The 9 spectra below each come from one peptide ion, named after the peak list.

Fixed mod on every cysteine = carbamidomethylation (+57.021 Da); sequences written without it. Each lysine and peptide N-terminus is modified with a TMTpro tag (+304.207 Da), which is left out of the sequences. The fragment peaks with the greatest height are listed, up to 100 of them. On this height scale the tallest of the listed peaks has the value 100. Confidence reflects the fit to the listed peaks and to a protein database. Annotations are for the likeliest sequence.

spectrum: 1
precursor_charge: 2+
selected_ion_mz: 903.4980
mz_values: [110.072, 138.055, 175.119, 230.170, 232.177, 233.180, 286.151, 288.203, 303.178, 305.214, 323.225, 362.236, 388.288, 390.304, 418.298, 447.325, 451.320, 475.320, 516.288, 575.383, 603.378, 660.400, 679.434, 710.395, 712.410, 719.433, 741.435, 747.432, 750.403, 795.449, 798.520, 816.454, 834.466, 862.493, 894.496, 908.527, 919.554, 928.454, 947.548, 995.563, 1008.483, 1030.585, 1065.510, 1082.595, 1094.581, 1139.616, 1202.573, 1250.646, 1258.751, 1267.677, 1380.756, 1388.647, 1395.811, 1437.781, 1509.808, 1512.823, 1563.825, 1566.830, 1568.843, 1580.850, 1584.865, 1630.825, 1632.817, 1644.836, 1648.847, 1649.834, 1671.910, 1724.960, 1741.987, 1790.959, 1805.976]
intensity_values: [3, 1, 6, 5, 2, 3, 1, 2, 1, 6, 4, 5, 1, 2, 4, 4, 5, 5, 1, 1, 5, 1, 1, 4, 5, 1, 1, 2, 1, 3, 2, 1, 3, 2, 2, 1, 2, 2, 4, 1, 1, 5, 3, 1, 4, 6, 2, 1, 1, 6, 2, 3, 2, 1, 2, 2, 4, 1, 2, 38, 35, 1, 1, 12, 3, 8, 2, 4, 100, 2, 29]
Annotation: [(175.12, "y1 +R"), (303.18, "y2 +Q"), (516.29, "y4 +NV"), (712.41, "y6 +PV"), (362.24, "b1 +G"), (475.32, "b2 +I"), (603.38, "b3 +Q"), (660.40, "b4 +G"), (747.43, "b5 +S"), (834.47, "b6 +S"), (947.55, "b7 +L"), (1094.58, "b8 +M[Oxidation]"), (286.15, "y2-NH3"), (795.45, "y7-CH4SO"), (908.53, "y8-CH4SO"), (995.56, "y9-CH4SO"), (1082.60, "y10-CH4SO"), (1139.62, "y11-CH4SO"), (1267.68, "y12-CH4SO"), (1380.76, "y13-CH4SO"), (816.45, "b6-H2O"), (1030.59, "b8-CH4SO"), (447.33, "a2"), (575.38, "a3"), (719.43, "a5"), (919.55, "a7"), (894.50, "precursor-H2O++"), (1805.98, "precursor"), (305.21, "cleaved tag")]
Candidate: GIQGSSLM[Oxidation]PVNVQR - 0.90
Modified residues: oxidation on M8
Elemental formula: C70[13C]7H133N21[15N]2O24S
Calculated mass: 1804.9790 Da
Protein: Plexin-B1 isoform X1 (LOC103058227, A0A9F5J214)
Protein positions: 596-609
Taxon: Python bivittatus
Order taken from the database: P9-V10, N11-V12

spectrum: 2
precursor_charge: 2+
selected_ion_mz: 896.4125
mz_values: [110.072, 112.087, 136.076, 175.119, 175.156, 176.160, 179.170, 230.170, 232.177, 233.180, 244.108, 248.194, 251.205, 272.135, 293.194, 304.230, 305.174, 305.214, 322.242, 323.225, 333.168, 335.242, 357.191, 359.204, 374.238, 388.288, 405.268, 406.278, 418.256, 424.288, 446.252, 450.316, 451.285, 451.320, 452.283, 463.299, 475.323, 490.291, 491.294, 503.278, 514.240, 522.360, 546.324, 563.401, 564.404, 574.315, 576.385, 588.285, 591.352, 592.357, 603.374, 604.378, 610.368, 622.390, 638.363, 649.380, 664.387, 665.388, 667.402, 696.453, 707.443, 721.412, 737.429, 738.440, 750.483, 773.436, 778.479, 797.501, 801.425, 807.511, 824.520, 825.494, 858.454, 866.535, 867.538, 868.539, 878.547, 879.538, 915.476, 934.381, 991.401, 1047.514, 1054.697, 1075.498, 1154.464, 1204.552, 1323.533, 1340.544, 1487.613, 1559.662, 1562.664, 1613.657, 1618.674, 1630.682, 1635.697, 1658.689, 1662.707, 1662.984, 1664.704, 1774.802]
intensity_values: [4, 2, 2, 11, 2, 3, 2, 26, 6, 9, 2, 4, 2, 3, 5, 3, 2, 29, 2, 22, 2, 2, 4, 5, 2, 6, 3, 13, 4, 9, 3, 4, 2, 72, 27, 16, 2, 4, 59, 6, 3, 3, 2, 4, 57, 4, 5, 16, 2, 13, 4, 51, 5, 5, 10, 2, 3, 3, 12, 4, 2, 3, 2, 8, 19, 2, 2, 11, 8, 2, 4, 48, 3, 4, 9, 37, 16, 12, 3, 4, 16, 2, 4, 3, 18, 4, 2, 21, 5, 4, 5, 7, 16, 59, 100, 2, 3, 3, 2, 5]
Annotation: [(175.12, "y1 +R"), (588.29, "y5"), (934.38, "y8 +GCE"), (991.40, "y9 +G"), (1154.46, "y10 +Y"), (1340.54, "y11 +W"), (452.28, "b1 +F"), (638.36, "b2 +W"), (801.43, "b3 +Y"), (858.45, "b4 +G"), (915.48, "b5 +G"), (1075.50, "b6 +C"), (1204.55, "b7 +E"), (272.14, "y2-NH3"), (514.24, "y4-NH3"), (424.29, "a1"), (610.37, "a2"), (773.44, "a3"), (112.09, "Imm-R-NH3"), (136.08, "Imm-Y"), (305.21, "cleaved tag")]
Candidate: FWYGGCEGNQNR - 0.99
Modified residues: only the fixed ones
Elemental formula: C72[13C]7H111N21[15N]2O23S
Calculated mass: 1790.8119 Da
Protein: Collagen alpha-1(XXVIII) chain (COL28A1, A0A9F5MR46)
Protein positions: 1144-1155
Taxon: Python bivittatus
Order taken from the database: G8-N11

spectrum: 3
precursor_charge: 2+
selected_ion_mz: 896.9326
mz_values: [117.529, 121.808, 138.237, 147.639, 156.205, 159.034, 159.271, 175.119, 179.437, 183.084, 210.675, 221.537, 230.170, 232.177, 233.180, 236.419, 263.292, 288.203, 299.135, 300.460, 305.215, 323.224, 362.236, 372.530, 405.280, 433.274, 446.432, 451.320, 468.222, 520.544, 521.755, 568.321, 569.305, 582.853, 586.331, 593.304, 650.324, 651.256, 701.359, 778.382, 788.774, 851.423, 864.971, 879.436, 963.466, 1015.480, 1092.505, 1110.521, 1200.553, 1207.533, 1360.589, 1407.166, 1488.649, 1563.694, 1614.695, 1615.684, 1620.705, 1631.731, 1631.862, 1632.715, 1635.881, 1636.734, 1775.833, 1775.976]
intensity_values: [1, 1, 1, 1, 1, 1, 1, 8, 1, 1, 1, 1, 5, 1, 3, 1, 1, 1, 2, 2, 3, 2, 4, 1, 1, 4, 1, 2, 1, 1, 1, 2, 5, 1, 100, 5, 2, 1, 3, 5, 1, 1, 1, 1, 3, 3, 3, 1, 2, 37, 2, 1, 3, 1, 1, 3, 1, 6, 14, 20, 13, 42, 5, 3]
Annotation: [(175.12, "y1 +R"), (288.20, "y2 +L"), (586.33, "y5 +PNS"), (701.36, "y6 +D"), (1015.48, "y9 +GQE"), (1200.55, "y11 +GQ"), (1360.59, "y12 +C"), (362.24, "b1 +G"), (433.27, "b2 +A"), (593.30, "b3 +C"), (650.32, "b4 +G"), (778.38, "b5 +Q"), (963.47, "b7 +GQ"), (1092.51, "b8 +E"), (1207.53, "b9 +D"), (568.32, "y5-H2O"), (569.31, "y5-NH3"), (1488.65, "b12-NH3"), (405.28, "a2"), (299.14, "internal PNS"), (305.22, "cleaved tag")]
Candidate: GACGQGQEDPNSLR - 0.99
Modified residues: only the fixed ones
Elemental formula: C65[13C]7H118N22[15N]2O27S
Calculated mass: 1791.8495 Da
Protein: Serine protease HTRA1 (HTRA1, A0A9F2R7N4)
Protein positions: 162-175
Taxon: Python bivittatus
Order taken from the database: G6-Q7, P10-S12

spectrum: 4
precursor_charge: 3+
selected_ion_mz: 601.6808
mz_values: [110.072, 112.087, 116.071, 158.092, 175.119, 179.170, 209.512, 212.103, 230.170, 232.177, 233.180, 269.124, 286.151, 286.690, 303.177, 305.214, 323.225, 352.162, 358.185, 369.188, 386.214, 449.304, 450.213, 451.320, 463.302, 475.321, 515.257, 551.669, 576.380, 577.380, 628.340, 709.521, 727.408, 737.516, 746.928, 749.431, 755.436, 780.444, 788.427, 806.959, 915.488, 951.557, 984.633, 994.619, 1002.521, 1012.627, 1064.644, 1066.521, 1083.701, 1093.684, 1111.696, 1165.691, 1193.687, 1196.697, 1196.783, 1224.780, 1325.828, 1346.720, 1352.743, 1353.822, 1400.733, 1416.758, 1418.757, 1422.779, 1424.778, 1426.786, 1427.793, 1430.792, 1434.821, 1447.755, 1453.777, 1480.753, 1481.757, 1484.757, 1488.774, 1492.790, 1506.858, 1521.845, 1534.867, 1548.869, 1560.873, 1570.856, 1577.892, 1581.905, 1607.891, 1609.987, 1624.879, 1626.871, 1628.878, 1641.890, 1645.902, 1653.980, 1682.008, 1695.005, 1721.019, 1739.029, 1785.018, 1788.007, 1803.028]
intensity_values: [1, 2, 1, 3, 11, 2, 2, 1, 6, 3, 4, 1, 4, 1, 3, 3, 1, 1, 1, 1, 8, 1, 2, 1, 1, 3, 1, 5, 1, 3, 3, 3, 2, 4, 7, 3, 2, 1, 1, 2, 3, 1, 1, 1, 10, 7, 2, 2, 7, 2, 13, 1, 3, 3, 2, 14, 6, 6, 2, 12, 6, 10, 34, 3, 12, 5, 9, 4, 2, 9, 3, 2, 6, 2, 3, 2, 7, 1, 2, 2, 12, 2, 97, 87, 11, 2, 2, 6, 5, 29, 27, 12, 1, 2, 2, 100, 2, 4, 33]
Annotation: [(175.12, "y1 +R"), (303.18, "y2 +Q"), (450.21, "y3 +M[Oxidation]"), (1066.52, "y9"), (737.52, "b1 +K"), (463.30, "b3++ +ST"), (1012.63, "b4 +S"), (1111.70, "b5 +V"), (1224.78, "b6 +L"), (1353.82, "b7 +E"), (158.09, "y1-NH3"), (286.15, "y2-NH3"), (386.21, "y3-CH4SO"), (515.26, "y4-CH4SO"), (628.34, "y5-CH4SO"), (727.41, "y6-CH4SO"), (915.49, "y8-CH4SO"), (1002.52, "y9-CH4SO"), (994.62, "b4-H2O"), (1093.68, "b5-H2O"), (709.52, "a1"), (984.63, "a4"), (1083.70, "a5"), (1196.78, "a6"), (1325.83, "a7"), (1803.03, "precursor"), (112.09, "Imm-R-NH3"), (305.21, "cleaved tag")]
Candidate: KSTSVLEM[Oxidation]QR - 0.90
Modified residues: oxidation on M8
Elemental formula: C64[13C]14H137N17[15N]4O24S
Calculated mass: 1802.0217 Da
Protein: PDZ and LIM domain protein 5-like (LOC103062788, A0A9F2WB60)
Protein positions: 229-238
Taxon: Python bivittatus
Order taken from the database: S2-T3

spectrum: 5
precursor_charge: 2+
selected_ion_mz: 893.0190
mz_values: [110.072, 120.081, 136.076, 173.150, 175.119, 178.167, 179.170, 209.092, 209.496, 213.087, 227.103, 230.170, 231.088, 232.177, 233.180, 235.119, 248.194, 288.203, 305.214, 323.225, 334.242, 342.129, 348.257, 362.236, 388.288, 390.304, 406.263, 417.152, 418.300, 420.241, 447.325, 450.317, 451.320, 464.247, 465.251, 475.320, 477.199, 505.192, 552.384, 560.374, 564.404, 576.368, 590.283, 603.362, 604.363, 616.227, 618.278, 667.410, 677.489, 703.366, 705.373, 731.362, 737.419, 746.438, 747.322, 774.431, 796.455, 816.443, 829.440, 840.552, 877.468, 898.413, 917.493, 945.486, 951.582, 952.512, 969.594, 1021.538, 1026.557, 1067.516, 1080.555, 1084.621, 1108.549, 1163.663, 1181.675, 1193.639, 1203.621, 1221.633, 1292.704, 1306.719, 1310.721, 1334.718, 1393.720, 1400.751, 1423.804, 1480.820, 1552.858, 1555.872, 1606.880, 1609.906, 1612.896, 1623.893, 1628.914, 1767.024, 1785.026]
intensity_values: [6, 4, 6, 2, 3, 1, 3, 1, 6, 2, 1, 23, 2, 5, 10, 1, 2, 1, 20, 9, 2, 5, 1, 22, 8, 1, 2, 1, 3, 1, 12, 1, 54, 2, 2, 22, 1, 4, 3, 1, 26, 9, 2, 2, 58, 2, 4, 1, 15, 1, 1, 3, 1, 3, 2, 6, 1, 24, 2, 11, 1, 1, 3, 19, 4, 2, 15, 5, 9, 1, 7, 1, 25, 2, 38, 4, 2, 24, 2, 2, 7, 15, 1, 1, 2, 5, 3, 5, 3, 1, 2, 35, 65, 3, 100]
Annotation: [(451.32, "y1 +K"), (564.40, "y2 +L"), (677.49, "y3 +L"), (840.55, "y4 +Y"), (969.59, "y5 +E"), (1084.62, "y6 +D"), (1181.68, "y7 +P"), (1310.72, "y8 +E"), (1423.80, "y9 +I"), (362.24, "b1 +G"), (475.32, "b2 +I"), (604.36, "b3 +E"), (816.44, "b5 +PD"), (945.49, "b6 +E"), (1108.55, "b7 +Y"), (1221.63, "b8 +L"), (1334.72, "b9 +L"), (951.58, "y5-H2O"), (1163.66, "y7-H2O"), (1292.70, "y8-H2O"), (1203.62, "b8-H2O"), (334.24, "a1"), (447.33, "a2"), (576.37, "a3"), (917.49, "a6"), (1080.56, "a7"), (1193.64, "a8"), (1306.72, "a9"), (1785.03, "precursor"), (209.09, "internal EP-H2O"), (213.09, "internal PD"), (227.10, "internal EP"), (342.13, "internal EPD"), (505.19, "internal PDEY"), (618.28, "internal PDEYL"), (731.36, "internal PDEYLL"), (136.08, "Imm-Y"), (305.21, "cleaved tag")]
Candidate: GIEPDEYLLK - 0.99
Modified residues: only the fixed ones
Elemental formula: C70[13C]14H135N13[15N]4O24
Calculated mass: 1784.0217 Da
Protein: Nuclease EXOG, mitochondrial (EXOG, A0A9F2N057)
Protein positions: 346-355
Taxon: Python bivittatus
Order taken from the database: none

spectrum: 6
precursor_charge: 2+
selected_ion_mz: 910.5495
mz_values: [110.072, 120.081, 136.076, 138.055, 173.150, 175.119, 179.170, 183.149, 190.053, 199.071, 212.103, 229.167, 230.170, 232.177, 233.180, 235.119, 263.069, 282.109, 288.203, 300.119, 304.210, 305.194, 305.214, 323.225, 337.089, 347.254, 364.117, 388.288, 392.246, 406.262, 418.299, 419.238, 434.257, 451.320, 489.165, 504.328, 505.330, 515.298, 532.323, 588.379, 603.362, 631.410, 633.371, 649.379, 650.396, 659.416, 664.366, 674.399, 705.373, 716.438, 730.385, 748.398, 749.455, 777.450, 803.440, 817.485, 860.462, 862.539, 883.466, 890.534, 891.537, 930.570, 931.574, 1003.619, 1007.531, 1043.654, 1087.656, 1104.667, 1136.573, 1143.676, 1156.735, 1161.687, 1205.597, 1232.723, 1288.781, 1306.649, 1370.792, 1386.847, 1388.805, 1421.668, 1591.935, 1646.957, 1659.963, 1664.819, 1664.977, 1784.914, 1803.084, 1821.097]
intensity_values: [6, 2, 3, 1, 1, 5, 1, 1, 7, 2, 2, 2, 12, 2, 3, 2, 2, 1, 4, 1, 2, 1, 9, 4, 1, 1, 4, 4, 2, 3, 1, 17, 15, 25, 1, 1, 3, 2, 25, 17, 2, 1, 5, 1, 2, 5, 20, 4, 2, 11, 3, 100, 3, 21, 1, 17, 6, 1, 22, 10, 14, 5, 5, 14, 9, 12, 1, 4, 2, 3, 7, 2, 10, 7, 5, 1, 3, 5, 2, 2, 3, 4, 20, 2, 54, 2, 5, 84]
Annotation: [(451.32, "y1 +K"), (588.38, "y2 +H"), (659.42, "y3 +A"), (716.44, "y4 +G"), (817.49, "y5 +T"), (930.57, "y6 +I"), (1043.65, "y7 +L"), (1156.74, "y8 +I"), (1386.85, "y10 +VM"), (434.26, "b1 +E"), (664.37, "b3 +VM"), (777.45, "b4 +I"), (890.53, "b5 +L"), (1003.62, "b6 +I"), (1104.67, "b7 +T"), (1161.69, "b8 +G"), (1232.72, "b9 +A"), (1143.68, "b8-H2O"), (406.26, "a1"), (505.33, "a2"), (749.46, "a4"), (862.54, "a5"), (110.07, "Imm-H"), (305.21, "cleaved tag"), (931.57, "y6 iso1")]
Candidate: EVMILITGAHK - 0.99
Modified residues: only the fixed ones
Elemental formula: C70[13C]14H144N16[15N]4O21S
Calculated mass: 1819.0887 Da
Order taken from the database: V2-M3

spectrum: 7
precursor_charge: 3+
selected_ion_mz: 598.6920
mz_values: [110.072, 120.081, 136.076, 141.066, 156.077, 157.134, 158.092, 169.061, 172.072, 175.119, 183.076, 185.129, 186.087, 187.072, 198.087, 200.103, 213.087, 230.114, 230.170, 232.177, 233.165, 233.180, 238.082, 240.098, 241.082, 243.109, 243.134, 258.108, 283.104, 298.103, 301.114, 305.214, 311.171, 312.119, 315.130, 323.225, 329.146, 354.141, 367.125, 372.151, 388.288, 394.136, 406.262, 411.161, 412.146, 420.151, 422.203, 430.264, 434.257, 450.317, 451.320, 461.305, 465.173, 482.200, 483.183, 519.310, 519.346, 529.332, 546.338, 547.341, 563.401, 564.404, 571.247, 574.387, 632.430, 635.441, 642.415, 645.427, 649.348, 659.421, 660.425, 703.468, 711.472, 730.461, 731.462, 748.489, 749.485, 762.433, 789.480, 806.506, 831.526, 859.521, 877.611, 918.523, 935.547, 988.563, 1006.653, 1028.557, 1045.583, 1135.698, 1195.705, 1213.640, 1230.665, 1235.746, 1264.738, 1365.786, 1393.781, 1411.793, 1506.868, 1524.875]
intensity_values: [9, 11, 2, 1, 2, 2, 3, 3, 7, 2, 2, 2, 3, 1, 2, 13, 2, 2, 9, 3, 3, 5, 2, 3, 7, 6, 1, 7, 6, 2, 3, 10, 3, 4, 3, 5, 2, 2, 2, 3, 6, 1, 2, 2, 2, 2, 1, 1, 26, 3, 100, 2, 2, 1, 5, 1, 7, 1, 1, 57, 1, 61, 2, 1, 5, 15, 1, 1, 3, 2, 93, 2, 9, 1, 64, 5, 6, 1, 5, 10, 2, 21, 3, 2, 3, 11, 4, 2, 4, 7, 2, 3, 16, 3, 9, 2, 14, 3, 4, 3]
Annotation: [(451.32, "y1 +K"), (564.40, "y2 +L"), (635.44, "y3 +A"), (749.49, "y4 +N"), (806.51, "y5 +G"), (935.55, "y6 +E"), (434.26, "b1 +E"), (547.34, "b2 +I"), (660.43, "b3 +L"), (731.46, "b4 +A"), (859.52, "b5 +Q"), (988.56, "b6 +E"), (1045.58, "b7 +G"), (1230.67, "b9 +NA"), (789.48, "y5-NH3"), (918.52, "y6-NH3"), (529.33, "b2-H2O"), (642.42, "b3-H2O"), (1028.56, "b7-NH3"), (1213.64, "b9-NH3"), (406.26, "a1"), (519.35, "a2"), (632.43, "a3"), (703.47, "a4"), (831.53, "a5"), (157.13, "internal LA-CO"), (158.09, "internal NA-CO"), (169.06, "internal EG-H2O"), (172.07, "internal GN"), (185.13, "internal LA"), (186.09, "internal NA"), (187.07, "internal EG"), (200.10, "internal AQ"), (230.11, "internal QE-CO"), (240.10, "internal QE-H2O"), (243.11, "internal GNA"), (258.11, "internal QE"), (283.10, "internal EGN-H2O"), (301.11, "internal EGN"), (315.13, "internal QEG"), (329.15, "internal AQE"), (372.15, "internal EGNA"), (305.21, "cleaved tag")]
Candidate: EILAQEGNALK - 0.99
Modified residues: only the fixed ones
Elemental formula: C67[13C]14H138N16[15N]4O24
Calculated mass: 1793.0544 Da
Protein: CAP-Gly domain-containing linker protein 1 isoform X1 (CLIP1, A0A9F5INY3)
Protein positions: 1116-1126
Taxon: Python bivittatus
Order taken from the database: none

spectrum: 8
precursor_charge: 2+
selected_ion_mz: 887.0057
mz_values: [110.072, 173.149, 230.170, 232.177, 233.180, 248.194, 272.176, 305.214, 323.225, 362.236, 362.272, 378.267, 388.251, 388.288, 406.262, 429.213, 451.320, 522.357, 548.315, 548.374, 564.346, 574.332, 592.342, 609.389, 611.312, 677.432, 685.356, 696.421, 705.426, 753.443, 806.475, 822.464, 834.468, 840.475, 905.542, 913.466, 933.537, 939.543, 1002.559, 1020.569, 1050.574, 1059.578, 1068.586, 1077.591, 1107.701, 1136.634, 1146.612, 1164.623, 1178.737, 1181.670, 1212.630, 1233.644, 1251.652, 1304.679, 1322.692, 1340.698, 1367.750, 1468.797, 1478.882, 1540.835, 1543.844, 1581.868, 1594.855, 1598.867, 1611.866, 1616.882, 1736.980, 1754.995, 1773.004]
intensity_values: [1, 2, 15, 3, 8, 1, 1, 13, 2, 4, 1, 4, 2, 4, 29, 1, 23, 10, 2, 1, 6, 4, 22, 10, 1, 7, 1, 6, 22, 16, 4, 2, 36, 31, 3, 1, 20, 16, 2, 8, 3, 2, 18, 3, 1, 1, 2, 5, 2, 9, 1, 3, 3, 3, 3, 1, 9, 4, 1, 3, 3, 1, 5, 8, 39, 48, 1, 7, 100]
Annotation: [(451.32, "y1 +K"), (522.36, "y2 +A"), (609.39, "y3 +S"), (696.42, "y4 +S"), (753.44, "y5 +G"), (840.48, "y6 +S"), (939.54, "y7 +V"), (1068.59, "y8 +E"), (1181.67, "y9 +I"), (1367.75, "y10 +W"), (406.26, "b1 +T"), (592.34, "b2 +W"), (705.43, "b3 +I"), (834.47, "b4 +E"), (933.54, "b5 +V"), (1020.57, "b6 +S"), (1077.59, "b7 +G"), (1164.62, "b8 +S"), (1251.65, "b9 +S"), (1322.69, "b10 +A"), (822.46, "y6-H2O"), (1050.57, "y8-H2O"), (574.33, "b2-H2O"), (1002.56, "b6-H2O"), (1059.58, "b7-H2O"), (1146.61, "b8-H2O"), (1233.64, "b9-H2O"), (1304.68, "b10-H2O"), (378.27, "a1"), (564.35, "a2"), (677.43, "a3"), (806.48, "a4"), (905.54, "a5"), (1136.63, "a8"), (1773.00, "precursor"), (429.21, "internal WIE"), (305.21, "cleaved tag")]
Candidate: TWIEVSGSSAK - 0.99
Modified residues: only the fixed ones
Elemental formula: C67[13C]14H131N15[15N]4O24
Calculated mass: 1771.9965 Da
Order taken from the database: none

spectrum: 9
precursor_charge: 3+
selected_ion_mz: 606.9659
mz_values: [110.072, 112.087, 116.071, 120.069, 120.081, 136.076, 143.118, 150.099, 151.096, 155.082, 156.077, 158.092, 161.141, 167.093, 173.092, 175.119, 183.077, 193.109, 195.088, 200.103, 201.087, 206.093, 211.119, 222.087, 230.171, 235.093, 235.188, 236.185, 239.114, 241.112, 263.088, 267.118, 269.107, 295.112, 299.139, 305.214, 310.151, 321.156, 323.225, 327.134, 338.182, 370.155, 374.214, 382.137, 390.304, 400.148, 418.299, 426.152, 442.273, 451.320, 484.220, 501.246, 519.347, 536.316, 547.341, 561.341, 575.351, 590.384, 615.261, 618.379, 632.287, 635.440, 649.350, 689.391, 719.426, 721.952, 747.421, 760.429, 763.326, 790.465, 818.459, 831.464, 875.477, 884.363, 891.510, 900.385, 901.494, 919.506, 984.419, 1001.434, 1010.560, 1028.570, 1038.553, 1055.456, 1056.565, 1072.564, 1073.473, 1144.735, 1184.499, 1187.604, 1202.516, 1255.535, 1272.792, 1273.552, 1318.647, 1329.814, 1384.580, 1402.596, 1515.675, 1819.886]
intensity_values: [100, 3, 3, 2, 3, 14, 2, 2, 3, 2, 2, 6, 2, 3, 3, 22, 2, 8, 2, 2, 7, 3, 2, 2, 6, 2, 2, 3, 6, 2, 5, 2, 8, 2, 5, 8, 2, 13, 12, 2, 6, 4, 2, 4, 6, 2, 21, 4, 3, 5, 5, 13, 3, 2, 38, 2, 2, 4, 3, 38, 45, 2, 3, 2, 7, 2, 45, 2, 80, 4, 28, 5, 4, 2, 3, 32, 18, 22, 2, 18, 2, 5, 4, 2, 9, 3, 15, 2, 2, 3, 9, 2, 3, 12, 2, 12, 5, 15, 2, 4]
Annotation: [(175.12, "y1 +R"), (338.18, "y2 +Y"), (501.25, "y3 +Y"), (632.29, "y4 +M"), (763.33, "y5 +M"), (900.39, "y6 +H"), (1001.43, "y7 +T"), (418.30, "b1 +L"), (547.34, "b2 +E"), (618.38, "b3 +A"), (747.42, "b4 +E"), (818.46, "b5 +A"), (919.51, "b6 +T"), (1056.57, "b7 +H"), (1187.60, "b8 +M"), (1318.65, "b9 +M"), (158.09, "y1-NH3"), (321.16, "y2-NH3"), (484.22, "y3-NH3"), (615.26, "y4-NH3"), (1255.54, "y10-NH3"), (901.49, "b6-H2O"), (1038.55, "b7-H2O"), (390.30, "a1"), (519.35, "a2"), (590.38, "a3"), (719.43, "a4"), (790.47, "a5"), (891.51, "a6"), (1028.57, "a7"), (155.08, "internal AT-H2O"), (173.09, "internal AT"), (183.08, "internal EA-H2O"), (201.09, "internal EA"), (211.12, "internal TH-CO"), (235.09, "internal MM-CO"), (239.11, "internal TH"), (241.11, "internal HM-CO"), (263.09, "internal MM"), (267.12, "internal MY-CO"), (269.11, "internal HM"), (295.11, "internal MY"), (299.14, "internal YY-CO"), (310.15, "internal ATH"), (327.13, "internal YY"), (370.16, "internal THM"), (400.15, "internal HMM"), (426.15, "internal MMY"), (110.07, "Imm-H"), (112.09, "Imm-R-NH3"), (136.08, "Imm-Y"), (305.21, "cleaved tag")]
Candidate: LEAEATHMMYYR - 0.99
Modified residues: only the fixed ones
Elemental formula: C74[13C]7H124N18[15N]2O23S2
Calculated mass: 1817.8765 Da
Protein: NADH dehydrogenase [ubiquinone] 1 beta subcomplex subunit 5, mitochondrial (NDUFB5, A0A9F2NAB5)
Protein positions: 152-163
Taxon: Python bivittatus
Order taken from the database: none

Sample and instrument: The sample material stems from Python bivittatus. For digestion, trypsin was used. What were the spectra measured on? Q Exactive HF-X. These are deconvoluted peaks, so an ion of higher charge, the precursor included, can appear at its 1+ m/z.